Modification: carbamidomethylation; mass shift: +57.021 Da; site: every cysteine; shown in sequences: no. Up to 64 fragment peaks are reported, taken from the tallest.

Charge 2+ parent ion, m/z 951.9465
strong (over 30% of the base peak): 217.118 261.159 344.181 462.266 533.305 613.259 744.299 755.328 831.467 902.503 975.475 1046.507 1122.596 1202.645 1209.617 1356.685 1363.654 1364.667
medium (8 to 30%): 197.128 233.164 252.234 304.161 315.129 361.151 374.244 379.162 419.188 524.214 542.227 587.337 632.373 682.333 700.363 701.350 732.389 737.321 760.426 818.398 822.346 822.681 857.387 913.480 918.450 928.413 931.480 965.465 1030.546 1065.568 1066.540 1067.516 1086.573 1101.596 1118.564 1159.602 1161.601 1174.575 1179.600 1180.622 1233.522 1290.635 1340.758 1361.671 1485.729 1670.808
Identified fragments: 304.161 y2, 419.188 y3, 732.389 y6, 918.450 y8, 975.475 y9, 1046.507 y10, 1159.602 y11, 1290.635 y12, 1361.671 y13, 379.162 b3, 542.227 b4, 613.259 b5, 744.299 b6, 857.387 b7, 928.413 b8, 361.151 b3-H2O, 524.214 b4-H2O, 315.129 int AGDA
Potential peptides:
1) [Carbamyl]-YATYAMLAGDASILDER: 0.85
Mods: carbamylation on the N-terminus
Molecular formula: C82H127N21O29S
Precursor error: -2.4 ppm
Bonds covered: 10 of 16
From protein: Allophycocyanin beta chain (apcB, Q01952)
Position in protein: 91-107
Measured neutral mass: 1901.878 Da

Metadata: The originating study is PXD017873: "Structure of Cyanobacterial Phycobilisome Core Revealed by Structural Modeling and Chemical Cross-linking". The biological source of the sample is Synechocystis sp. PCC 6803 substr. GT-S. Recorded for this sample: treatment: BS3 chemical cross-linking. The proteins were cleaved with trypsin. The mass spectrometer used for acquisition was Q Exactive HF.